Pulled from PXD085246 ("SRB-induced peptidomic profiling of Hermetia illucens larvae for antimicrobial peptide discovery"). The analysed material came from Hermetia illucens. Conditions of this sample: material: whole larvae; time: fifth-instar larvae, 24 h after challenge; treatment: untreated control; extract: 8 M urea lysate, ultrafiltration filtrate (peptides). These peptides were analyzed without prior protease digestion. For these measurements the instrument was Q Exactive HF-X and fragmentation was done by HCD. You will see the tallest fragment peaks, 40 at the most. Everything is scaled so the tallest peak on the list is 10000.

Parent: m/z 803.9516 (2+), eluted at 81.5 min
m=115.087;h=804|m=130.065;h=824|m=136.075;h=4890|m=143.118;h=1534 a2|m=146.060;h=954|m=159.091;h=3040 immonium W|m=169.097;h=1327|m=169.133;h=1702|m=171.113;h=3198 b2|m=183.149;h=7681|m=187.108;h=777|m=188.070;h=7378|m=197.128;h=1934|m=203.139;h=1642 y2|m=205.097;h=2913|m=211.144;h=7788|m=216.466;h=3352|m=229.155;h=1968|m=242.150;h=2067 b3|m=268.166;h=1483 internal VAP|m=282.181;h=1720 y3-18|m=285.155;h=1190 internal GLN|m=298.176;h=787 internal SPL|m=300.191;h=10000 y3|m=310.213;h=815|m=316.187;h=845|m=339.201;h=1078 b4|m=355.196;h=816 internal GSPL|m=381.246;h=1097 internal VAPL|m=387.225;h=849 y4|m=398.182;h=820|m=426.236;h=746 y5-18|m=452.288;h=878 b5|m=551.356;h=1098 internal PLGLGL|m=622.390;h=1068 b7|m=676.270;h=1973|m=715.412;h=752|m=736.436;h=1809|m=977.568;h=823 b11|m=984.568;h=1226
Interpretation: AVAPLGLGLNAWGSPLA (confidence 99%)
PTMs: none; Formula: C75H119N19O20; Explained intensity: 40%; Bonds covered: 9 of 16